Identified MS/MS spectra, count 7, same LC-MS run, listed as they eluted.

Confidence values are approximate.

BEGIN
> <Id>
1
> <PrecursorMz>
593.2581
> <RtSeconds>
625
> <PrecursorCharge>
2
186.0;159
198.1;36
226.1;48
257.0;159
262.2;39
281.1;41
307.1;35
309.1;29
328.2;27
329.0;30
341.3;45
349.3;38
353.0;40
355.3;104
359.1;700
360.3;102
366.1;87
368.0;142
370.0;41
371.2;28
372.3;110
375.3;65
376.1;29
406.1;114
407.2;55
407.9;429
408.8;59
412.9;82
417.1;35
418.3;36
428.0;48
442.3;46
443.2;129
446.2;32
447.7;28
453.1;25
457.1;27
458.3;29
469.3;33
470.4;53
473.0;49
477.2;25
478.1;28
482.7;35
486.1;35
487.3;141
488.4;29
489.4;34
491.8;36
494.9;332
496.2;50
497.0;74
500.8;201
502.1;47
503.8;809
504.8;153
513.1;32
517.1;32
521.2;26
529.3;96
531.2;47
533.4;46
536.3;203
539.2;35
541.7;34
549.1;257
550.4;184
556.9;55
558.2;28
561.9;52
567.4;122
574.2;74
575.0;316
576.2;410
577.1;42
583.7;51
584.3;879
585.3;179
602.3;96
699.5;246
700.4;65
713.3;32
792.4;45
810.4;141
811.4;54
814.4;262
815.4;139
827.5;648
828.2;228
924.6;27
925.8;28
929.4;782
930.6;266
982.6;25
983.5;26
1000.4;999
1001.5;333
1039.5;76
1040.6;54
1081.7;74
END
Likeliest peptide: NAADDDPQPDK, secure, 99%
PTMs: none; Protein match: Lon protease (lon, A0A1E7YVH2); Position in protein: 66-76; Order not fixed by the main ion series: P7-Q8
Ions assigned:
186.0  b2
257.0  b3
262.2  y2
355.3  b4-NH3
359.1  y3
360.3  y3 isotope
372.3  b4
407.9  y7++
487.3  y4 or b5
500.8  y9++
536.3  y10++
602.3  b6
699.5  y6 or b7
810.4  b8-NH3
811.4  b8-NH3 isotope
814.4  y7
815.4  y7 isotope
827.5  b8
929.4  y8
930.6  y8 isotope
983.5  y9-NH3
1000.4  y9
1001.5  y9 isotope
1039.5  b10
1040.6  b10 isotope

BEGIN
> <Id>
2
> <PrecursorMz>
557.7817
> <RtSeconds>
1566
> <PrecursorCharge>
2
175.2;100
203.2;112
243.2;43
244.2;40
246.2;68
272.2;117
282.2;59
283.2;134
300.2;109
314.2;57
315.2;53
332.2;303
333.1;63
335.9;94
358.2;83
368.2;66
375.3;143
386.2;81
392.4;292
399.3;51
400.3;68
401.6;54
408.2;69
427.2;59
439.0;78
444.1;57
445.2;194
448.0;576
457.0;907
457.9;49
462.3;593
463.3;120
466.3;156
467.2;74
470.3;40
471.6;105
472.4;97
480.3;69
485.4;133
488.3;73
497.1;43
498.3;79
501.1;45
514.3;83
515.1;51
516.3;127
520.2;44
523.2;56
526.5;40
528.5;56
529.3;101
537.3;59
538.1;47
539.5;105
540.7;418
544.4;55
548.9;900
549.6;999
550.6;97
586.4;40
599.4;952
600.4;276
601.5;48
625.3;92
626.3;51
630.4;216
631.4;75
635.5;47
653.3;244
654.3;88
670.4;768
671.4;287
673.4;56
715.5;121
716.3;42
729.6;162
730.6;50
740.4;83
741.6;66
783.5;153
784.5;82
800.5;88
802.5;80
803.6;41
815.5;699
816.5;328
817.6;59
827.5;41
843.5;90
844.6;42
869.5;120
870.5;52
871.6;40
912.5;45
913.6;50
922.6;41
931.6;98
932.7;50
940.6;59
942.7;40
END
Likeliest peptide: SDELAHSSIR, secure, 99%
PTMs: none; Protein match: Cysteine desulfurase IscS (iscS, A0A1E7YX73); Position in protein: 363-372; Order not fixed by the main ion series: none
Ions assigned:
175.2  y1 or a2
203.2  b2
300.2  y5++
314.2  b3-H2O
332.2  b3
335.9  y6++
358.2  y3-NH3
375.3  y3
392.4  y7++
427.2  b4-H2O
445.2  b4
457.0  y8++
462.3  y4
463.3  y4 isotope
488.3  a5
498.3  b5-H2O
514.3  y9++
516.3  b5
548.9  precursor-H2O++
599.4  y5
600.4  y5 isotope
625.3  a6
653.3  b6
654.3  b6 isotope
670.4  y6
671.4  y6 isotope
740.4  b7
783.5  y7
784.5  y7 isotope
827.5  b8
912.5  y8
922.6  b9-H2O
940.6  b9

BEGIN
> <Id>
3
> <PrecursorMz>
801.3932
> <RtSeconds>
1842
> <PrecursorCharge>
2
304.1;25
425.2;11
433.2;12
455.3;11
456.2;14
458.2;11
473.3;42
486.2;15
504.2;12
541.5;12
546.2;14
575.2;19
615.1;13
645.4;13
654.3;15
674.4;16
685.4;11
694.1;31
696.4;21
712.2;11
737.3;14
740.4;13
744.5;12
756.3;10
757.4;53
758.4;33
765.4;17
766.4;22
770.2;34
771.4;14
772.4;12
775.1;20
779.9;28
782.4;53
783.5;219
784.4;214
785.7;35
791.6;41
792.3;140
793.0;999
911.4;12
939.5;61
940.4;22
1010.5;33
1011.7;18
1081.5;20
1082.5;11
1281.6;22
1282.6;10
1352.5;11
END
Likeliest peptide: QSGTFAAHQQLEER, secure, 99%
PTMs: none; Protein match: Large ribosomal subunit assembly factor BipA (bipA, A0A1E7YPX7); Position in protein: 28-41; Order not fixed by the main ion series: Q1-S2, G3-F5, H8-E12, E13-R14
Ions assigned:
304.1  y2
694.1  y12++
782.4  b8-H2O
783.5  b8-NH3
792.3  precursor-H2O++
939.5  y7
940.4  y7 isotope
1010.5  y8
1011.7  y8 isotope
1081.5  y9
1082.5  y9 isotope
1281.6  b12-NH3
1282.6  b12-NH3 isotope

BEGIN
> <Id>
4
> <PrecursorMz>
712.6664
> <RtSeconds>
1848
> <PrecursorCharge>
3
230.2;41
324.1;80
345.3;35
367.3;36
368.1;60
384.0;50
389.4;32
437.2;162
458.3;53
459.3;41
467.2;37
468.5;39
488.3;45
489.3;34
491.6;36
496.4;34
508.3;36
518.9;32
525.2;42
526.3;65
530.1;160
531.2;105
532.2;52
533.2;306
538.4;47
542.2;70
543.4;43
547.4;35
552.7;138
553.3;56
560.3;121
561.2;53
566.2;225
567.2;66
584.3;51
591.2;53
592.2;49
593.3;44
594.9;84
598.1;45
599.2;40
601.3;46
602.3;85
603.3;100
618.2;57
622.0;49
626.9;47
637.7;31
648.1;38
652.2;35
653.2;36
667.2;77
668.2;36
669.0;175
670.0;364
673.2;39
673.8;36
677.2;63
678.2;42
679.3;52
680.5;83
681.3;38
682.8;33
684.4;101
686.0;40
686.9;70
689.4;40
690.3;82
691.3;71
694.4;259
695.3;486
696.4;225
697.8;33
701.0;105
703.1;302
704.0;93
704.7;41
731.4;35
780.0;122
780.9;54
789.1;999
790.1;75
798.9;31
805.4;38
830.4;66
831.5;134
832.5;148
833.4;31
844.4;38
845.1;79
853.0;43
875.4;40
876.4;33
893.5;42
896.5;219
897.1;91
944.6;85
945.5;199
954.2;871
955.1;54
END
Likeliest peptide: TQDSQPSSADHHNLAGLSDR, secure, 99%
PTMs: none; Protein match: Transmembrane protein (BAE27_08450, A0A1E7Z0E3); Position in protein: 2-21; Order not fixed by the main ion series: T1-Q2, S4-Q5, P6-N13, L14-R20
Ions assigned:
230.2  b2
345.3  b3
560.3  y10++ or b5
694.4  b13-H2O++
703.1  b13++
780.0  y15-H2O++
789.1  y15++
896.5  y17++
954.2  y18++

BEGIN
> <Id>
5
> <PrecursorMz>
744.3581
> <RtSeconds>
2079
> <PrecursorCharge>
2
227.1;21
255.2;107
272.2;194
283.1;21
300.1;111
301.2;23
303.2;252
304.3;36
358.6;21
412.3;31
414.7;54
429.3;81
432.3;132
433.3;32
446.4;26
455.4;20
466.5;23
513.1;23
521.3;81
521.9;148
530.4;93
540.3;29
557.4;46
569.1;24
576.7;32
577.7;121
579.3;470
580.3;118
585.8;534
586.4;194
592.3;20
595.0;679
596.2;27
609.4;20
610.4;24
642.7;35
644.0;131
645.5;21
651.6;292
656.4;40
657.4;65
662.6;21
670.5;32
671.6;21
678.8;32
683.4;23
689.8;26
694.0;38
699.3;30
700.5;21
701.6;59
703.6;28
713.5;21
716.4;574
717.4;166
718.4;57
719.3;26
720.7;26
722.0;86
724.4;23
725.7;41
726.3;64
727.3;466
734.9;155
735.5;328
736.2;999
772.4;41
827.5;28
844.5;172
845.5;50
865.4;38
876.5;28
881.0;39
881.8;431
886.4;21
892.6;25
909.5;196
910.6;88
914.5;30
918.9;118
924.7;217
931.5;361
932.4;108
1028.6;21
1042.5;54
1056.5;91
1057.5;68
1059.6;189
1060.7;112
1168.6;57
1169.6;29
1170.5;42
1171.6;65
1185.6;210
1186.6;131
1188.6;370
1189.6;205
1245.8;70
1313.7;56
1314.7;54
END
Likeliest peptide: WIEQSQHFEQR, secure, 99%
PTMs: none; Protein match: Dihydrolipoyl dehydrogenase (BAE27_09100, A0A1E7YM57); Position in protein: 69-79; Order not fixed by the main ion series: none
Ions assigned:
272.2  a2
300.1  b2
303.2  y2
429.3  b3
432.3  y3
433.3  y3 isotope
530.4  y8++
540.3  b4-NH3
557.4  b4
579.3  y4
580.3  y4 isotope
585.8  y9-H2O++
595.0  y9++
651.6  y10++
716.4  y5
717.4  y5 isotope
735.5  precursor-H2O++
772.4  b6
827.5  y6-NH3
844.5  y6
845.5  y6 isotope
909.5  b7
910.6  b7 isotope
914.5  y7-NH3
931.5  y7
932.4  y7 isotope
1028.6  a8
1042.5  y8-NH3
1056.5  b8
1057.5  b8 isotope
1059.6  y8
1060.7  y8 isotope
1168.6  b9-NH3
1169.6  b9-NH3 isotope
1170.5  y9-H2O
1171.6  y9-NH3
1185.6  b9
1186.6  b9 isotope
1188.6  y9
1189.6  y9 isotope
1313.7  b10
1314.7  b10 isotope

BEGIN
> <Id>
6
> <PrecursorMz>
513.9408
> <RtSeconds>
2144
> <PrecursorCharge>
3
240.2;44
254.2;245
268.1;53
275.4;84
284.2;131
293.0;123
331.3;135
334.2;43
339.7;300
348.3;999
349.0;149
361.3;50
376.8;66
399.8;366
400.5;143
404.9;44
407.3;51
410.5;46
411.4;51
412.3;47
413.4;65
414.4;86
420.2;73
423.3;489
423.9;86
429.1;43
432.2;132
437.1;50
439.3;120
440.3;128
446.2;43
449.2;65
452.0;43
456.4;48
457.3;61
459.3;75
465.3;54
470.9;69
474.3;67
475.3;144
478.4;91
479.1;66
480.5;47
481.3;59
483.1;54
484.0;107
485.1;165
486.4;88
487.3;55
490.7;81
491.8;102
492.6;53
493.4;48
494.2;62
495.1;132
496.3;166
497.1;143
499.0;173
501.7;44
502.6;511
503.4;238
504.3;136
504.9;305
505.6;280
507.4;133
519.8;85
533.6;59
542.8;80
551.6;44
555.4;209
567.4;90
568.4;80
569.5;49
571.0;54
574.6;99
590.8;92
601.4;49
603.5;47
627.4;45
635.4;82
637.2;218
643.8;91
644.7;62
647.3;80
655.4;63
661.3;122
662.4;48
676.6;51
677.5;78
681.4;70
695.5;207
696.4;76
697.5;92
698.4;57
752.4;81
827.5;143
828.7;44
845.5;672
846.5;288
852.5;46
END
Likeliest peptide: RPGQQQPSWNLTK, secure, 99%
PTMs: none; Protein match: Protein HflK (BAE27_14625, A0A1E7YSV5); Position in protein: 22-34; Order not fixed by the main ion series: R1-P2, G3-Q4, P7-S8, L11-T12
Ions assigned:
254.2  b2
284.2  b5++
348.3  b6++
361.3  y3
423.3  y7++
439.3  b4
440.3  b8++
475.3  y4
567.4  b5
643.8  y11++
661.3  y5
662.4  y5 isotope
695.5  b6
696.4  b6 isotope
697.5  b12++
845.5  y7
846.5  y7 isotope

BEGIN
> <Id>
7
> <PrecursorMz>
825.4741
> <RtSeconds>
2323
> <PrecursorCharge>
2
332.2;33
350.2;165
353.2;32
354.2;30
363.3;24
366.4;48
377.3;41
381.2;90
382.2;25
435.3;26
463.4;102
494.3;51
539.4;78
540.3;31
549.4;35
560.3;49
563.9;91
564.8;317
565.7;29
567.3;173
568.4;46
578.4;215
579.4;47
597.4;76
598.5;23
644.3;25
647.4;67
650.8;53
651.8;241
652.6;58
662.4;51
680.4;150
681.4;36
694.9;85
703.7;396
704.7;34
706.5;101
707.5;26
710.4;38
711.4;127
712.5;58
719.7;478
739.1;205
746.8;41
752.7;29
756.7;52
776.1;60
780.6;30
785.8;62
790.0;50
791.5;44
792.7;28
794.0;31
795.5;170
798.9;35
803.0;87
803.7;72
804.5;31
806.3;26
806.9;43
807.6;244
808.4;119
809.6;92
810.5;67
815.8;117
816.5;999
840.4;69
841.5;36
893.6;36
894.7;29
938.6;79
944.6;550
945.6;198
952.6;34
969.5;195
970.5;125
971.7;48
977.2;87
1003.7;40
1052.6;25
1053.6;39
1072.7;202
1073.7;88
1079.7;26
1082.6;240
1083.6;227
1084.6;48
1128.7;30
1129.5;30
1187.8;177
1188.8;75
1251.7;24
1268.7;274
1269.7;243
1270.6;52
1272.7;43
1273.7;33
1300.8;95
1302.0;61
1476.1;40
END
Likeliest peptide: VLHLDKPTVSGQSLR, secure, 99%
PTMs: none; Protein match: Dihydroxy-acid dehydratase (ilvD, A0A1E7YJZ1); Position in protein: 337-351; Order not fixed by the main ion series: V1-L2, P7-V9, S10-R15
Ions assigned:
332.2  b3-H2O
350.2  b3
435.3  a4
463.4  b4
578.4  b5
579.4  b5 isotope
647.4  y6
706.5  b6
707.5  b6 isotope
719.7  y13++
816.5  precursor-H2O++
944.6  y9
945.6  y9 isotope
1003.7  b9
1072.7  y10
1187.8  y11
1188.8  y11 isotope
1300.8  y12
1302.0  y12 isotope

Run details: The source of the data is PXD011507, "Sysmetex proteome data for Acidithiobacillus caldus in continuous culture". Derived from Acidithiobacillus caldus. Acetone-precipitated proteins dissolved in urea/thiourea, reduced with DTT, alkylated with iodoacetamide, digested with LysC then trypsin, desalted on STAGE tips; nano-LC with a 180 min gradient, Orbitrap MS/MS, positive mode, data-dependent acquisition. Conditions of this sample: strain: DSM 8584; genome: GCF_000175575.2; setting: axenic continuous culture, 38 °C; medium: Mackintosh basal salt medium with 5 mM potassium tetrathionate, pH 2.0. Digestion enzyme: trypsin. Fragment spectra were generated by CID and measured on LTQ Orbitrap Elite. Fragment masses are of low resolution, good to about 0.5 m/z.